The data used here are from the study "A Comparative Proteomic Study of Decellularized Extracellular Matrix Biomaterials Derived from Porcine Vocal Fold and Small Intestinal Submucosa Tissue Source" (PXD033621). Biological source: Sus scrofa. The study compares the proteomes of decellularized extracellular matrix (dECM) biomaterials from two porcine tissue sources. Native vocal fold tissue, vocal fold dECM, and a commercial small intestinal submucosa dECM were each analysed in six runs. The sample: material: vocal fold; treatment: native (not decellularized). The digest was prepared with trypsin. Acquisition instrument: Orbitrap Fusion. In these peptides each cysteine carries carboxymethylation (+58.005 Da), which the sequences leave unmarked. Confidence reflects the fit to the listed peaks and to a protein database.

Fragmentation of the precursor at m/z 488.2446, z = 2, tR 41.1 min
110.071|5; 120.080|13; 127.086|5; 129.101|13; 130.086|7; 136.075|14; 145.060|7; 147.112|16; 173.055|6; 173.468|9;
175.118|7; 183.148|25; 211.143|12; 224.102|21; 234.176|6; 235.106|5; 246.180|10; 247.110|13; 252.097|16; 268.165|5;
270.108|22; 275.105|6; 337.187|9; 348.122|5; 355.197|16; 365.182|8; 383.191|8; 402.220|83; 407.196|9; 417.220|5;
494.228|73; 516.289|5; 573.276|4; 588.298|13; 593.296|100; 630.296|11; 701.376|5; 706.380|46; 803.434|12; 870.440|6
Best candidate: N[+0.9840]GPLVSCVK (confidence 98%)
Modifications: deamidation on N1
Calculated monoisotopic mass: 974.4743 Da
Explained intensity: 76%
Bond coverage: 7 of 8
Observed mass: 974.475 Da
Order not fixed by the main ion series: N1-G2
Assignments: 147.112 -> y1, 246.180 -> y2, 407.196 -> y3, 494.228 -> y4, 593.296 -> y5, 706.380 -> y6, 803.434 -> y7, 402.220 -> y7++, 173.055 -> b2, 270.108 -> b3, 383.191 -> b4, 129.101 -> y1-H2O, 130.086 -> y1-NH3, 252.097 -> b3-H2O, 365.182 -> b4-H2O, 145.060 -> a2, 355.197 -> a4, 183.148 -> internal-PL-CO, 211.143 -> internal-PL, 268.165 -> internal-GPL, 348.122 -> internal-VSC